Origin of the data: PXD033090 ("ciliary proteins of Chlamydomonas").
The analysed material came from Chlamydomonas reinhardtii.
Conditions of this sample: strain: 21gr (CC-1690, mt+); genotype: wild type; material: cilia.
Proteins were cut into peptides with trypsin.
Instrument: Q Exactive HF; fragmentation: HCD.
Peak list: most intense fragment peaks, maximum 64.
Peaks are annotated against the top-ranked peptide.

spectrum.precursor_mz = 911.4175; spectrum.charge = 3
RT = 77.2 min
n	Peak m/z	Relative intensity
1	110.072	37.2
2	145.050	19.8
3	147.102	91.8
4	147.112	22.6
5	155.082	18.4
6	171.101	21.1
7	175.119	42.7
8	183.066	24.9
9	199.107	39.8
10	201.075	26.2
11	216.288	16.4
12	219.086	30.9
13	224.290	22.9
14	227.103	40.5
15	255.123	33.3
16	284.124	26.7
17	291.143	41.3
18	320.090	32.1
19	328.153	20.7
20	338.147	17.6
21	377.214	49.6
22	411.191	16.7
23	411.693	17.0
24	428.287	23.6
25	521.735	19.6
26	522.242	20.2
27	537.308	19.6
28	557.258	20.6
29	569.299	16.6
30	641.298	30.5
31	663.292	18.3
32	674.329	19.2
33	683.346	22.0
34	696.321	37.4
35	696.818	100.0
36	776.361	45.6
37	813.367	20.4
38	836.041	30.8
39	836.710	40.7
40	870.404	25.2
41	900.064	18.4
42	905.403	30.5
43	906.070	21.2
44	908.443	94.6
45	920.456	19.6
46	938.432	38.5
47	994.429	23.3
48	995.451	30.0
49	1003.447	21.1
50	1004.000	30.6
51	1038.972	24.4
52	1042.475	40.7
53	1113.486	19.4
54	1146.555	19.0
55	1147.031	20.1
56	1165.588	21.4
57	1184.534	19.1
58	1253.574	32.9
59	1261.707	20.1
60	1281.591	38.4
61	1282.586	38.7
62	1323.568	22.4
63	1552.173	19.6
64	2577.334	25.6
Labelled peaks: 696.818 y12-NH3²⁺; 377.214 y3; 776.361 y6; 175.119 y1; 1042.475 y8; 227.103 b2; 199.107 a2; 1282.586 y11 iso1; 938.432 y16²⁺; 1281.591 y11; 696.321 y12-H2O²⁺; 110.072 H immonium; 1253.574 y22²⁺; 641.298 y11²⁺; 905.403 y7; 284.124 b3; 1038.972 b19-NH3²⁺; 994.429 b9; 1323.568 b12; 557.258 y9²⁺; 813.367 y14²⁺; 521.735 y8²⁺; 1113.486 y9; 1184.534 y10; 155.082 internal GP; 338.147 internal AEH
Peptide matches: {"PEGPFEAEHITDQPAAHEHFDTTR": "99%"}
Modifications: none; Molecular formula: C119H170N34O41; Precursor mass error: +1.6 ppm; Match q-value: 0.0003; Protein: Uncharacterized protein (CHLRE_12g545850v5, A8IY81); Residues: 35-58; Organism: Chlamydomonas reinhardtii; Observed mass: 2731.231 Da